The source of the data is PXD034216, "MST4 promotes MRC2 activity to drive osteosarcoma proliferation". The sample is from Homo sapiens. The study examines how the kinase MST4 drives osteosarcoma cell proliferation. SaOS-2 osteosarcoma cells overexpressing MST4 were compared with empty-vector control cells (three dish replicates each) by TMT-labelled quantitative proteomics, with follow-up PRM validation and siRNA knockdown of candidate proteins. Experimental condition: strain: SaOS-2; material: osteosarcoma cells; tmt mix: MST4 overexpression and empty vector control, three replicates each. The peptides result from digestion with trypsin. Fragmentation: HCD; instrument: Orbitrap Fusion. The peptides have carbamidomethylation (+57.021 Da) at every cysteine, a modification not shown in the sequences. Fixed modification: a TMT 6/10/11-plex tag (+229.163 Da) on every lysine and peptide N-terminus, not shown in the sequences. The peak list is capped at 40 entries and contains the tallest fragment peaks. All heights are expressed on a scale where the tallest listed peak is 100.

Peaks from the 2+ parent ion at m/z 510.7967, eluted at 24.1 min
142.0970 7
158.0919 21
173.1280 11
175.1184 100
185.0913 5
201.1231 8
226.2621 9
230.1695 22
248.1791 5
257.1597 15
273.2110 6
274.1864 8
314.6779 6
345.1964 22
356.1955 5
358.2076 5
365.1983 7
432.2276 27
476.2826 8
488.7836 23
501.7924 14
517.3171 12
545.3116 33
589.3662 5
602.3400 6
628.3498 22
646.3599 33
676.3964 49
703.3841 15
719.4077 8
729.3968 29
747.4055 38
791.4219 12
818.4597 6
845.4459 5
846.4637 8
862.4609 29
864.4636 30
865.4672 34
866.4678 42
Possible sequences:
#1 DSITTVR	99%
Chemical formula: C40[13C]4H78N11[15N]O15; Precursor error: -2.5 ppm; Share of listed intensity explained: 65%; Bond coverage: 6 of 6; Source protein: WAS/WASL-interacting protein family member 2 (WIPF2, Q8TF74); Organism: Homo sapiens; Neutral mass: 1019.579 Da; Order taken from the database: none
Peaks accounted for:
175.1184 → y1
274.1864 → y2
476.2826 → y4
589.3662 → y5
676.3964 → y6
345.1964 → b1
432.2276 → b2
545.3116 → b3
646.3599 → b4
747.4055 → b5
158.0919 → y1-NH3
257.1597 → y2-NH3
358.2076 → y3-NH3
628.3498 → b4-H2O
729.3968 → b5-H2O
517.3171 → a3
719.4077 → a5
501.7924 → prec-H2O(2+)
173.1280 → int. SI-CO
201.1231 → int. SI
230.1695 → tag ion